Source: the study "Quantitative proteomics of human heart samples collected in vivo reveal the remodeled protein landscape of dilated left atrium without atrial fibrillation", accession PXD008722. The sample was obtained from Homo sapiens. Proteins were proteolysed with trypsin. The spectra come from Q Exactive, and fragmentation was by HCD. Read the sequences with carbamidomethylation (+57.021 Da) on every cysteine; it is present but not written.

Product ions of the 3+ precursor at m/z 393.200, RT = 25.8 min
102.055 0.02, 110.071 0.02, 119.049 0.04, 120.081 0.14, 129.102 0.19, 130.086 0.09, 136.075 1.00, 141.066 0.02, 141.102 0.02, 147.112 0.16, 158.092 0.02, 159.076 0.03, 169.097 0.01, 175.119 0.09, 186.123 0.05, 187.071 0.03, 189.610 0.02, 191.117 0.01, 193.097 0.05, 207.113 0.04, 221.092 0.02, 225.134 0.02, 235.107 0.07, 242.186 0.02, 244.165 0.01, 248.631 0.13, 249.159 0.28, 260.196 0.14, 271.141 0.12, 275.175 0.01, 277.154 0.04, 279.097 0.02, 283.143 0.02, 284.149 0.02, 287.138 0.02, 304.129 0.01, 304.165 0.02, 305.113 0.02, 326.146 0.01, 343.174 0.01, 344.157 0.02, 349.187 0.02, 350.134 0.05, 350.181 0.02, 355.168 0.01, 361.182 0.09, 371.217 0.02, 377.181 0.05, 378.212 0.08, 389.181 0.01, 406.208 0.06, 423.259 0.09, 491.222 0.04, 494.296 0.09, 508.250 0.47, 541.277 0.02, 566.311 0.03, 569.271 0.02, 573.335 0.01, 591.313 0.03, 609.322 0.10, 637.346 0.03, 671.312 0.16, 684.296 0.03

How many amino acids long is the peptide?
The peptide is 10 residues long.

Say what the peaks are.
y1+ (147.11); y2+ (260.20); y3+ (423.26); y4+ (494.30); y5+ (609.32); b2+ (186.12); b4+ (406.21); b5+ (569.27); b6+ (684.30); y1-H2O+ (129.10); y1-NH3+ (130.09); y2-H2O+ (242.19); y5-H2O+ (591.31); b2-NH3+ (169.10); b3-H2O+ (225.13); b4-NH3+ (389.18); a4+ (378.21); a5+ (541.28); internal DA-CO (159.08); internal DA (187.07); internal GY-CO (193.10); internal AY-CO (207.11); internal GY (221.09); internal AY (235.11); internal YL-CO (249.16); internal YL (277.15); internal YD (279.10); internal KGY (349.19); internal YDA (350.13); immonium Y (136.08)

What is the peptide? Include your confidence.
GKGYYDAYLK
Reliability: secure

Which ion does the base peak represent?
The ion immonium Y gives the peak at m/z 136.075; it corresponds to the immonium ion of tyrosine.